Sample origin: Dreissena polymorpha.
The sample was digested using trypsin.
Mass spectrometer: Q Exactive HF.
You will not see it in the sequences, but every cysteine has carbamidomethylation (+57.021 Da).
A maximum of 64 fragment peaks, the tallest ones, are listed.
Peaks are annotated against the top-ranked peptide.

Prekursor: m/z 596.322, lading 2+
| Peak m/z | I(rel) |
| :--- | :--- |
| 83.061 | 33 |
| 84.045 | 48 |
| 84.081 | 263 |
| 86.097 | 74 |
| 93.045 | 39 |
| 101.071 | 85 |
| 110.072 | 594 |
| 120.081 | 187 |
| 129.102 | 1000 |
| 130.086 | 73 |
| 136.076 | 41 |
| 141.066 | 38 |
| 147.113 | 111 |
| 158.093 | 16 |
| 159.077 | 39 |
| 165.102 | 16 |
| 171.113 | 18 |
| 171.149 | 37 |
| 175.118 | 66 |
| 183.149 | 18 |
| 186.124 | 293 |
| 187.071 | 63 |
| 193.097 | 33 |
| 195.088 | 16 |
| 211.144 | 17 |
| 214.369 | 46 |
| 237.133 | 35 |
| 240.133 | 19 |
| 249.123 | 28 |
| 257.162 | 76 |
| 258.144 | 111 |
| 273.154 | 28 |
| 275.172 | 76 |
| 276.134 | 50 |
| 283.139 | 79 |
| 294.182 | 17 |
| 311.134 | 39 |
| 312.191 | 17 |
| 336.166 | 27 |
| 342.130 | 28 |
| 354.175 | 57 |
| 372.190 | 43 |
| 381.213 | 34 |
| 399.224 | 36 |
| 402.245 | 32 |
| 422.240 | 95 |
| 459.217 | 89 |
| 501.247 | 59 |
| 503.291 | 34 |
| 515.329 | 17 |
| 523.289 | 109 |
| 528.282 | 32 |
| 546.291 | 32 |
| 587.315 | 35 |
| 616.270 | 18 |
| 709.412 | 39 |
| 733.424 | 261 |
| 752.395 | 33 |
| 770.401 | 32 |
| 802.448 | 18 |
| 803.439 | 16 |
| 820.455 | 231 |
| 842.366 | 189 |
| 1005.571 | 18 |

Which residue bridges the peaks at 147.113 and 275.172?
A residue mass of 128.059, that of glutamine (Q), matches the observed gap of 128.059.

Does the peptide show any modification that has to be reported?
No.

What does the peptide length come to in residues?
Length: 11 residues.

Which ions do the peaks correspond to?
129.102,y1-18
84.081,immonium K-17
733.424,y6
820.455,y7
120.081,immonium F
147.113,y1
258.144,y2-17
523.289,y4
422.240,y3
459.217,b5
101.071,immonium Q
257.162,y2-18
275.172,y2
86.097,immonium L/I
130.086,y1-17
187.071,b2
354.175,b4-18
84.045,immonium Q-17
372.190,b4
159.077,a2
399.224,SPIT internal
587.315,parent-18^2
503.291,y9^2
752.395,b8-18
770.401,b8
273.154,GKS internal
802.448,y7-18
1005.571,y9
312.191,PIT internal
294.182,PIT-18 internal
803.439,y7-17

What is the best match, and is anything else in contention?
#1 ADGKSPITFQK (high)

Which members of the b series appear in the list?
b2, b4, b5 and b8.

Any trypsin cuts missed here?
After K4; 1 in total.

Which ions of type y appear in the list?
y1, y2, y3, y4, y6, y7 and y9.